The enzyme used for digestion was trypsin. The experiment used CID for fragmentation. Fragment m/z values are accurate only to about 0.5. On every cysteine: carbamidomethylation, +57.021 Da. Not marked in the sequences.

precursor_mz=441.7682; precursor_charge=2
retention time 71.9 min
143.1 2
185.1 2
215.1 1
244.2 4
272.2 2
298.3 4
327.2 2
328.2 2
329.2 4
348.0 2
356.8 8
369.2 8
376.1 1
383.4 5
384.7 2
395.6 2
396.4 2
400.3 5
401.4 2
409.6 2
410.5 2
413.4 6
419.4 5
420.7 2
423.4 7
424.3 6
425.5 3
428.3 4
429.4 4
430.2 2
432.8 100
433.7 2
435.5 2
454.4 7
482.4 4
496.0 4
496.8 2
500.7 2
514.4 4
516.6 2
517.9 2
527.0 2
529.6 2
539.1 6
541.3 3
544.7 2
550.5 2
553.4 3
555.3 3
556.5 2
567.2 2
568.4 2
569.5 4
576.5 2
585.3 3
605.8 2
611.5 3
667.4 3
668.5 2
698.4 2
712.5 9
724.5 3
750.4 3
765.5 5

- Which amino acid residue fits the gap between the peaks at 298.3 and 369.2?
  Here the gap is 70.9, a match for alanine (A) with its residue mass of 71.0.

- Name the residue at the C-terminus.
  It is arginine (R).

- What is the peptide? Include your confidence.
  GLTELALR[Label:13C(6)15N(4)], very high

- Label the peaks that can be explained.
  a3	244.2
y2	298.3
y6++	356.8
y3	369.2
parent-H2O++	432.8
y4	482.4
b5	514.4
b6	585.3
y5	611.5
y6	712.5